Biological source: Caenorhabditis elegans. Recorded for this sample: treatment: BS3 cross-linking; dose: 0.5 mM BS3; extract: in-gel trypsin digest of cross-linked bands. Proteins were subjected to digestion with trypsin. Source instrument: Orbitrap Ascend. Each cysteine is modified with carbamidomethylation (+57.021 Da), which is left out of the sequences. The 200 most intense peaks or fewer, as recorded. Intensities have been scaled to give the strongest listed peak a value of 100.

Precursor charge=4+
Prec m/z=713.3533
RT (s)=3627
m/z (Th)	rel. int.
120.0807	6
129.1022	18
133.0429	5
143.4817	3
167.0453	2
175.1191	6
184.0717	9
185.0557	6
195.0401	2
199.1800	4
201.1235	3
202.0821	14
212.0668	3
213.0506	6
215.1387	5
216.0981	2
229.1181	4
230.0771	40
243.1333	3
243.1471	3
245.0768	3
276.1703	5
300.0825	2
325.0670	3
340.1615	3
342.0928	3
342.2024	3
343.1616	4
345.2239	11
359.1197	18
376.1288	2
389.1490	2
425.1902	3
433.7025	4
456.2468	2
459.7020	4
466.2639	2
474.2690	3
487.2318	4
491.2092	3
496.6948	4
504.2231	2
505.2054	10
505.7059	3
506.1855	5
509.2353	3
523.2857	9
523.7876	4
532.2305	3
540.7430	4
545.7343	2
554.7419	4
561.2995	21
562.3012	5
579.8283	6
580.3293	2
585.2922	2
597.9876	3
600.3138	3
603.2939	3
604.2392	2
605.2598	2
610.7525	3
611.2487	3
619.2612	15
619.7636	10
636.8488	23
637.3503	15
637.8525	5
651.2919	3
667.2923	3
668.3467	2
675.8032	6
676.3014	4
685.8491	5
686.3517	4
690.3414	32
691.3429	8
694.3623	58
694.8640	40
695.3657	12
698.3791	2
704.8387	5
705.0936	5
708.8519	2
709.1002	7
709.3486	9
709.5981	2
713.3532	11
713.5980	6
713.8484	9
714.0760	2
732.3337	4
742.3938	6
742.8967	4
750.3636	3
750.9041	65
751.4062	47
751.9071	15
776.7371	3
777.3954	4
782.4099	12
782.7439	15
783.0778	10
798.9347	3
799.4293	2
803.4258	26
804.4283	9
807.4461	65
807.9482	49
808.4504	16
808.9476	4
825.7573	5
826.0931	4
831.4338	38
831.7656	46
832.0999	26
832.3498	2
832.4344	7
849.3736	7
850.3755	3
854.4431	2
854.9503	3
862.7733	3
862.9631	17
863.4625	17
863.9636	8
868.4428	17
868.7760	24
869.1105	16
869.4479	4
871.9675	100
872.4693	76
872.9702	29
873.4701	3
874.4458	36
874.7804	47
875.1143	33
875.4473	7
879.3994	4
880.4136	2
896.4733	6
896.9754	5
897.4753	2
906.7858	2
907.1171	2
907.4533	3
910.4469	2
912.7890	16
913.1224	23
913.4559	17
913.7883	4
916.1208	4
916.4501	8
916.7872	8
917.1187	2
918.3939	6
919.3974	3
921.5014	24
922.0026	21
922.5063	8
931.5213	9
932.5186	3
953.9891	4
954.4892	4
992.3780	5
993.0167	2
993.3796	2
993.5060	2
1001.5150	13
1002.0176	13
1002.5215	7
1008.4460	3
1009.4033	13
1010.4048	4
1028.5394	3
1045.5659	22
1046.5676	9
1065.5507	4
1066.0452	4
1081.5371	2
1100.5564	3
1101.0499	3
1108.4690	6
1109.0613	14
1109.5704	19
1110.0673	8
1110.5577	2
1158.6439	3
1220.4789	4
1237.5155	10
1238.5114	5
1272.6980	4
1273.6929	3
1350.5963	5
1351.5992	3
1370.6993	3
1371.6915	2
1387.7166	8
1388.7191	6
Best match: NDEFKSQCVELIDNINKIESEGLR
Reliability: near certain, 99%
Other candidates: none found
Share of listed intensity explained: 86%
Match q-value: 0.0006
Source protein: Condensin complex subunit 1 (dpy-28, Q9U2M1)
Taxon: Caenorhabditis elegans
Observed mass: 2849.384 Da
Stretches of unproven order: G22-L23
Peaks accounted for: y1 at 175.1191 | y3 at 345.2239 | y4 at 474.2690 | y5 at 561.2995 | y6 at 690.3414 | y7 at 803.4258 | y8 at 931.5213 | y8++ at 466.2639 | y9 at 1045.5659 | y9++ at 523.2857 | y10 at 1158.6439 | y10++ at 579.8283 | y11 at 1272.6980 | y11++ at 636.8488 | y12 at 1387.7166 | y12++ at 694.3623 | y13++ at 750.9041 | y14++ at 807.4461 | y15++ at 871.9675 | y16++ at 921.5014 | y17++ at 1001.5150 | y18++ at 1065.5507 | y19++ at 1109.0613 | y20+++ at 782.4099 | y21+++ at 831.4338 | y22+++ at 874.4458 | y23+++ at 912.7890 | b2 at 230.0771 | b3 at 359.1197 | b4 at 506.1855 | b7 at 849.3736 | b7++ at 425.1902 | b8 at 1009.4033 | b8++ at 505.2054 | b9 at 1108.4690 | b9++ at 554.7419 | b10 at 1237.5155 | b10++ at 619.2612 | b11 at 1350.5963 | b11++ at 675.8032 | y9-NH3 at 1028.5394 | y12-NH3 at 1370.6993 | y12-NH3++ at 685.8491 | y13-NH3++ at 742.3938 | y14-NH3++ at 798.9347 | y15-H2O++ at 862.9631 | y19-NH3++ at 1100.5564 | b2-H2O at 212.0668 | b2-NH3 at 213.0506 | b3-NH3 at 342.0928 | b7-NH3 at 832.3498 | b8-NH3 at 992.3780 | b8-NH3++ at 496.6948 | b9-H2O++ at 545.7343 | b10-NH3 at 1220.4789 | b10-NH3++ at 610.7525 | b11-NH3++ at 667.2923 | a2 at 202.0821 | parent-H2O++++ at 708.8519 | parent-NH3++++ at 709.1002 | parent++++ at 713.3532 | int. VE-CO at 201.1235 | int. EL-CO at 215.1387 | int. SQ at 216.0981 | int. VE at 229.1181 | int. EL at 243.1333 | int. NK at 243.1471 | int. DE at 245.0768 | int. FK at 276.1703 | int. VEL at 342.2024 | int. IDN at 343.1616 | int. SQC at 376.1288 | int. CVE at 389.1490 | int. LIDN at 456.2468 | int. KSQC at 504.2231 | imm. F at 120.0807 | imm. C(cam) at 133.0429 | b8++ iso1 at 505.7059 | y9++ iso1 at 523.7876 | y5 iso1 at 562.3012 | y10++ iso1 at 580.3293 | b10-NH3++ iso1 at 611.2487 | b10++ iso1 at 619.7636 | y11++ iso1 at 637.3503 | y11++ iso2 at 637.8525 | b11++ iso1 at 676.3014 | y12-NH3++ iso1 at 686.3517 | y6 iso1 at 691.3429 | y12++ iso1 at 694.8640 | y12++ iso2 at 695.3657 | parent-NH3++++ iso1 at 709.3486 | parent-NH3++++ iso2 at 709.5981 | parent++++ iso1 at 713.5980 | parent++++ iso2 at 713.8484 | y13-NH3++ iso1 at 742.8967 | y13++ iso1 at 751.4062 | y13++ iso2 at 751.9071 | y20+++ iso1 at 782.7439 | y20+++ iso2 at 783.0778 | y14-NH3++ iso1 at 799.4293 | y7 iso1 at 804.4283 | y14++ iso1 at 807.9482 | y14++ iso2 at 808.4504 | y14++ iso3 at 808.9476 | y21+++ iso1 at 831.7656 | y21+++ iso2 at 832.0999 | y21+++ iso3 at 832.4344 | b7 iso1 at 850.3755 | y15-H2O++ iso1 at 863.4625 | y15-H2O++ iso2 at 863.9636 | y15++ iso1 at 872.4693 | y15++ iso2 at 872.9702 | y15++ iso3 at 873.4701 | y22+++ iso1 at 874.7804 | y22+++ iso2 at 875.1143 | y22+++ iso3 at 875.4473 | y23+++ iso1 at 913.1224 | y23+++ iso2 at 913.4559 | y23+++ iso3 at 913.7883 | y16++ iso1 at 922.0026 | y16++ iso2 at 922.5063 | y8 iso1 at 932.5186 | b8-NH3 iso1 at 993.3796 | y17++ iso1 at 1002.0176 | y17++ iso2 at 1002.5215 | b8 iso1 at 1010.4048 | y9 iso1 at 1046.5676 | y18++ iso1 at 1066.0452 | y19-NH3++ iso1 at 1101.0499 | y19++ iso1 at 1109.5704 | y19++ iso2 at 1110.0673 | b10 iso1 at 1238.5114 | y11 iso1 at 1273.6929 | b11 iso1 at 1351.5992 | y12-NH3 iso1 at 1371.6915 | y12 iso1 at 1388.7191